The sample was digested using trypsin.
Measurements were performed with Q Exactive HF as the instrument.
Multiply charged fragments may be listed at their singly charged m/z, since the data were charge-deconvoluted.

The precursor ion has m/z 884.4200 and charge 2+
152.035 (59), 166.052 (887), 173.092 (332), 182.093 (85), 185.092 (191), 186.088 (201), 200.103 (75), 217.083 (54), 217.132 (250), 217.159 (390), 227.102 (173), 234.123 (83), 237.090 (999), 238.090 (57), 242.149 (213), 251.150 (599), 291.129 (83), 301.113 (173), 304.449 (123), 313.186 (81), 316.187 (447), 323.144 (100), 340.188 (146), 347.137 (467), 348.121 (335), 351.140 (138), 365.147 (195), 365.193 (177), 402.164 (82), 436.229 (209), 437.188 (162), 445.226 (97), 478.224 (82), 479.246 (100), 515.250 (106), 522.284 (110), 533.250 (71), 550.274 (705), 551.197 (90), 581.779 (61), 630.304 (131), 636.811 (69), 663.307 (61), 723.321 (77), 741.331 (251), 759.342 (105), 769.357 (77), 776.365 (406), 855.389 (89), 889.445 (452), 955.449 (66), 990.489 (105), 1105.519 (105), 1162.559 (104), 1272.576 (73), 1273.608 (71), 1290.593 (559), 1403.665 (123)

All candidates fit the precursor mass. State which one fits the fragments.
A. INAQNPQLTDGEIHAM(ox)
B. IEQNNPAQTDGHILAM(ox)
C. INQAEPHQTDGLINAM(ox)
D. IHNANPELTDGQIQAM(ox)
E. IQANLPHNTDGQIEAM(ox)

Choice D (IHNANPELTDGQIQAM(ox)).

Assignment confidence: 99%
Ion assignments:
166.052 y1
173.092 y2-CH4SO
186.088 int(NA)
200.103 int(QA)
227.102 int(PE)
237.090 y2
242.149 int(QI)
251.150 b2
301.113 int(DGQ)
313.186 int(IQA)
323.144 int(HNA)
347.137 y3-H2O
348.121 y3-NH3
365.147 y3
365.193 b3
436.229 b4
437.188 int(HNAN)
445.226 b8²⁺
478.224 y4
533.250 b5-NH3
550.274 b5
581.779 b11²⁺
630.304 b6-NH3
636.811 b12-H2O²⁺
663.307 y6
759.342 b7-NH3
776.365 b7
889.445 b8
990.489 b9
1105.519 b10
1162.559 b11
1272.576 b12-H2O
1290.593 b12
1403.665 b13